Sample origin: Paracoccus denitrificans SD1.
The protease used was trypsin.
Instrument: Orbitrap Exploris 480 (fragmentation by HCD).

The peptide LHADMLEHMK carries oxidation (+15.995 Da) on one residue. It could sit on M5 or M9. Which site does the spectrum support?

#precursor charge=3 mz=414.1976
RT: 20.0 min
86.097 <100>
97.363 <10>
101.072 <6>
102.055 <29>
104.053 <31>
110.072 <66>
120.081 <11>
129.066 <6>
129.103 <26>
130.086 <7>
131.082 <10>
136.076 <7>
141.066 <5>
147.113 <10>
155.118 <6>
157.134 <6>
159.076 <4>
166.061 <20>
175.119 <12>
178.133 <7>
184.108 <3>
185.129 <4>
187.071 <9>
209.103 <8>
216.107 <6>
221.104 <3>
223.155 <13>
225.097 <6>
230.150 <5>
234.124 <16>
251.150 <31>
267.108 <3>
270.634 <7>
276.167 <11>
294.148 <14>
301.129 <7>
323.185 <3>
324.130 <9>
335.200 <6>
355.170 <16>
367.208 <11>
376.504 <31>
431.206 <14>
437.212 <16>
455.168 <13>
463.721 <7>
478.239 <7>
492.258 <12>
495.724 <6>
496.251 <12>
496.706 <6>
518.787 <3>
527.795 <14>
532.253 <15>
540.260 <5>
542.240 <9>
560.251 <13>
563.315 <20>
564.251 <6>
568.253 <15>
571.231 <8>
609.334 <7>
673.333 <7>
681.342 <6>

The site turns out to be M9: LHADMLEHM(+15.99)K. M9 fits y2 at 294.148, y3 at 431.206 and b5 at 568.253; the alternative, M5, fails to.

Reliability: high, 99%
Peak labels:
86.097  immonium L/I
102.055  immonium E
104.053  immonium M
110.072  immonium H
129.103  y1-H2O
130.086  y1-NH3
147.113  y1
159.076  internal AD-CO
184.108  y3-CH4SO(2+)
187.071  internal AD
209.103  internal HA
216.107  y3(2+)
223.155  a2
230.150  y2-CH4SO
251.150  b2
267.108  internal EH
294.148  y2
324.130  internal HAD
367.208  y3-CH4SO
376.504  y9(3+)
431.206  y3
437.212  b4
455.168  internal HADM
463.721  y8-CH4SO(2+)
495.724  y8(2+)
496.251  y4-CH4SO
532.253  y9-CH4SO(2+)
540.260  a5
542.240  y4-H2O
560.251  y4
564.251  y9(2+)
568.253  b5
609.334  y5-CH4SO
673.333  y5
681.342  b6